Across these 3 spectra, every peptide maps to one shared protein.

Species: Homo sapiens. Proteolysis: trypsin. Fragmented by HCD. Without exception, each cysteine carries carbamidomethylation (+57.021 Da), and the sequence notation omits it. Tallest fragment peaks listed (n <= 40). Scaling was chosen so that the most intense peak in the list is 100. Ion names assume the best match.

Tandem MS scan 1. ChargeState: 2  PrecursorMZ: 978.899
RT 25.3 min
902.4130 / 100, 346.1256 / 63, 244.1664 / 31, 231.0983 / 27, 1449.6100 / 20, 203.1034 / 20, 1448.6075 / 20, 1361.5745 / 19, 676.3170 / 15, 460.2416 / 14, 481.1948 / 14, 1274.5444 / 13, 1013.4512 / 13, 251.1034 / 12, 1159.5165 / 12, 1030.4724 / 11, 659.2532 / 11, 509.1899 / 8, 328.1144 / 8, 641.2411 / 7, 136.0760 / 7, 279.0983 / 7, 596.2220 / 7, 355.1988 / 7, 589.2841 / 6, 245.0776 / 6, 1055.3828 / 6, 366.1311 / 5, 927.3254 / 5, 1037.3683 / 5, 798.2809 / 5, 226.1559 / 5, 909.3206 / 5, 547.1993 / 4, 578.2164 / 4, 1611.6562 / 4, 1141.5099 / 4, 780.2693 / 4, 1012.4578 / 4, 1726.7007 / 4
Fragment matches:
- 136.0760: imm Y
- 203.1034: a2
- 226.1559: y2-H2O
- 231.0983: b2
- 244.1664: y2
- 245.0776: internal-ED
- 251.1034: internal-YS
- 279.0983: internal-DY
- 328.1144: b3-H2O
- 346.1256: b3
- 355.1988: y3-H2O
- 366.1311: internal-DYS
- 460.2416: y4
- 481.1948: a4
- 509.1899: b4
- 578.2164: b5-H2O
- 589.2841: y5
- 596.2220: b5
- 659.2532: internal-PESESE
- 676.3170: y6
- 780.2693: b7-H2O
- 798.2809: b7
- 902.4130: y8
- 909.3206: b8-H2O
- 927.3254: b8
- 1012.4578: y9-H2O
- 1013.4512: y9-NH3
- 1030.4724: y9
- 1037.3683: b9-H2O
- 1055.3828: b9
- 1141.5099: y10-H2O
- 1159.5165: y10
- 1274.5444: y11
- 1361.5745: y12
- 1448.6075: y13
- 1449.6100: y13 isotope
- 1726.7007: y15
Likeliest peptide: TEDYSSDEQPESESEPK
Probability correct: 99%
Also possible: nothing close

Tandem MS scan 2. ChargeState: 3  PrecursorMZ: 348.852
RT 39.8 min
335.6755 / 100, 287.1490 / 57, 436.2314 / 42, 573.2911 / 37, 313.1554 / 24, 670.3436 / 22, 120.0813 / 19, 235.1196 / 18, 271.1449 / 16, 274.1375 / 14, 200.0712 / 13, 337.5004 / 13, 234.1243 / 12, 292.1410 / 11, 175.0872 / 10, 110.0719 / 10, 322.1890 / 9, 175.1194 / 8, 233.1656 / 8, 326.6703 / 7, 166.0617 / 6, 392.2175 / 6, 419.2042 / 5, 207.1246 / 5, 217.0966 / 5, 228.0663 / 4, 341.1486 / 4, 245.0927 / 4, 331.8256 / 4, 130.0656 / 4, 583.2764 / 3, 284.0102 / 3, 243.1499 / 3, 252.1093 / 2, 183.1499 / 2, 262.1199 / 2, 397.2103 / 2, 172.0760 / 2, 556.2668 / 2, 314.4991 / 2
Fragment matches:
- 110.0719: imm H
- 120.0813: imm F
- 175.1194: y1
- 207.1246: internal-PH-CO
- 234.1243: a2
- 235.1196: internal-PH
- 245.0927: b2-NH3
- 252.1093: internal-HN
- 262.1199: b2
- 287.1490: y4++
- 322.1890: y2
- 335.6755: y5++
- 392.2175: y6++
- 419.2042: y3-NH3
- 436.2314: y3
- 556.2668: y4-NH3
- 573.2911: y4
- 670.3436: y5
Likeliest peptide: NFLPHNFR
Probability correct: 99%
Also possible: nothing close

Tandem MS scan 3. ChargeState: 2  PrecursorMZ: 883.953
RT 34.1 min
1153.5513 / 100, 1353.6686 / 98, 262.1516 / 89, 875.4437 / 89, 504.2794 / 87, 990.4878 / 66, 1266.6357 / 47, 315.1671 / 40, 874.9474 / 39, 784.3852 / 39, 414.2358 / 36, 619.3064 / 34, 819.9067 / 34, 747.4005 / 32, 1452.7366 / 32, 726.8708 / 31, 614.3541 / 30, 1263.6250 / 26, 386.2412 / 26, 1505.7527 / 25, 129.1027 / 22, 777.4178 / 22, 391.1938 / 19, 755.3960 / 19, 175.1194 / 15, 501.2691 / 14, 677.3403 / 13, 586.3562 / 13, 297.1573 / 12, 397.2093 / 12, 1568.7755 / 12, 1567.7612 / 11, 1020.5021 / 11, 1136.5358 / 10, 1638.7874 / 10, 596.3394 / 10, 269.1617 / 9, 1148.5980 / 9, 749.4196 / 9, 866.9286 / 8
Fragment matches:
- 175.1194: y1
- 262.1516: y2
- 297.1573: b3-H2O
- 315.1671: b3
- 386.2412: a4
- 391.1938: y3
- 397.2093: b4-NH3
- 414.2358: b4
- 501.2691: b5
- 504.2794: y4
- 586.3562: a6
- 596.3394: b6-H2O
- 614.3541: b6
- 619.3064: y5
- 677.3403: y11++
- 726.8708: y12++
- 747.4005: y6
- 749.4196: a7
- 777.4178: b7
- 784.3852: y13++
- 819.9067: y14++
- 874.9474: parent-H2O++
- 875.4437: parent-NH3++
- 990.4878: y8
- 1020.5021: b9
- 1148.5980: b10
- 1153.5513: y9
- 1263.6250: b11
- 1266.6357: y10
- 1353.6686: y11
- 1452.7366: y12
- 1505.7527: b13
- 1567.7612: y13
- 1568.7755: y13 isotope
- 1638.7874: y14
Likeliest peptide: KADVSLYNEKDIESR
Probability correct: 99%
Also possible: nothing close

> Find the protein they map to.
Disintegrin and metalloproteinase domain-containing protein 2 (ADAM2, Q99965).

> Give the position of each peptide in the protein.
NFLPHNFR (64-71), KADVSLYNEKDIESR (147-161), TEDYSSDEQPESESEPK (718-734).

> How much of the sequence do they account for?
Residue count: 40 covered of 735 total (5%).